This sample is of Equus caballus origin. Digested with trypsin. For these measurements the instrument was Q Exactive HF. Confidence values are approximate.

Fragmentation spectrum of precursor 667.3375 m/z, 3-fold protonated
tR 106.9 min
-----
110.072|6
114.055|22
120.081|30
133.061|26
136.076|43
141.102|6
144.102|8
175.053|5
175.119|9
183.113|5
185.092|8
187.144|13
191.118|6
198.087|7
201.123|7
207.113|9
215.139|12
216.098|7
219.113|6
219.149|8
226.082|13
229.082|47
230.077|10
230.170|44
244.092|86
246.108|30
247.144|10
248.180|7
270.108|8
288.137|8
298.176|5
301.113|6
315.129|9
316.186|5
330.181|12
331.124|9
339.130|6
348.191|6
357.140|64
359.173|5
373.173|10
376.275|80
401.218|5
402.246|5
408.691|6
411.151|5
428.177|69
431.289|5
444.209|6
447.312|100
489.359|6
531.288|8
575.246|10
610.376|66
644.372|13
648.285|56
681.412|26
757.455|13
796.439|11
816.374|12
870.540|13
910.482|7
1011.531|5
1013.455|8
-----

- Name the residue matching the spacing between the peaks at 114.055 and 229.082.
  The distance between the peaks is 115.027, which fits the residue mass of aspartate (D), 115.027.

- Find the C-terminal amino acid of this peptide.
  K = lysine.

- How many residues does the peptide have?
  The peptide is 16 residues long.

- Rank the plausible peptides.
  [+42.0106]-ADQAFVTLTTNDAYAK[+229.1629] 0.99

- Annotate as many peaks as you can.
  b1 at 114.055, F immonium at 120.081, Y immonium at 136.076, VT-H2O internal at 183.113, TL-CO internal at 187.144, AF-CO internal at 191.118, TN-H2O internal at 198.087, VT internal at 201.123, TL internal at 215.139, TN internal at 216.098, AF internal at 219.113, FV-CO internal at 219.149, b2 at 229.082, ND internal at 230.077, cleaved tag at 230.170, DQ internal at 244.092, FV internal at 247.144, TLT-H2O internal at 298.176, NDA internal at 301.113, DQA internal at 315.129, TLT internal at 316.186, FVT-H2O internal at 330.181, TND internal at 331.124, b3-H2O at 339.130, FVT internal at 348.191, b3 at 357.140, y1 at 376.275, b4-NH3 at 411.151, b4 at 428.177, y2 at 447.312, b5 at 575.246, y3 at 610.376, y4 at 681.412, y5 at 796.439, y6 at 910.482, y7 at 1011.531

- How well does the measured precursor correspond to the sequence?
  That is an error of -9.7 ppm, since the calculated m/z is 667.3440.

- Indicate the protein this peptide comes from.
  glycogenin glucosyltransferase (GYG1, A0A9L0SQX5), residues 53 to 68.

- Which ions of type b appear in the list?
  b1, b2, b3, b4 and b5.